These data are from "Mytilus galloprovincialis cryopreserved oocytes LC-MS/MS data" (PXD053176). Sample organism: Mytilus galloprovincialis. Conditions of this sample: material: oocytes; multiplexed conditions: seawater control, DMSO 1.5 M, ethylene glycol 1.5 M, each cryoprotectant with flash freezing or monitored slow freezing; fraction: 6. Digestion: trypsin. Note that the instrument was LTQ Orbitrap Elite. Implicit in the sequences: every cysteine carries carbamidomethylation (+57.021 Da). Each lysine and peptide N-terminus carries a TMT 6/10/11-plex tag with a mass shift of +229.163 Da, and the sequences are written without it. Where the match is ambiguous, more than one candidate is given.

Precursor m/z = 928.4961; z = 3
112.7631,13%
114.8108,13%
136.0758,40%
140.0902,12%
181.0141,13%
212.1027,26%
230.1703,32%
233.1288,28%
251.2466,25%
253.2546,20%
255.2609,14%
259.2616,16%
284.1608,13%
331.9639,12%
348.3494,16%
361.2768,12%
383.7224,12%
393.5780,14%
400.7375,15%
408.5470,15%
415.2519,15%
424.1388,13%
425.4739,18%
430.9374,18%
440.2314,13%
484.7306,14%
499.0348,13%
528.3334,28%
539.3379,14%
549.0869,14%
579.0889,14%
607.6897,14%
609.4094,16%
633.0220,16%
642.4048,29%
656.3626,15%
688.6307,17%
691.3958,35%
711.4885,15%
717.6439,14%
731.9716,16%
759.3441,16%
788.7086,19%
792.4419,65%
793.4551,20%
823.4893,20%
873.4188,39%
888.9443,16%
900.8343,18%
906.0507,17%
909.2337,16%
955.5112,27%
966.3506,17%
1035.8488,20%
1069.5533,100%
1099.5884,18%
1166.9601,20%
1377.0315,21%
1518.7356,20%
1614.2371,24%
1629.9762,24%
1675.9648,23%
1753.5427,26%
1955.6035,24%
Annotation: Imm-Y = 136.0758, whole tag = 230.1703, b2 = 415.2519, b3 = 528.3334, b4 = 691.3958, y6-NH3 = 759.3441, b5 = 792.4419, y7 = 873.4188, b6 = 955.5112, b7 = 1069.5533, y9 = 1099.5884
Proposed sequence: GQLYTYNPYIEIIIPNMENIR [high, 90%]
Modified residues: only the fixed ones | Elemental formula: C125[13C]4H200N29[15N]O36S | Theoretical neutral mass: 2782.4567 Da | Error: +3.5 ppm | Intensity explained: 31% | Bonds covered: 8 of 20 | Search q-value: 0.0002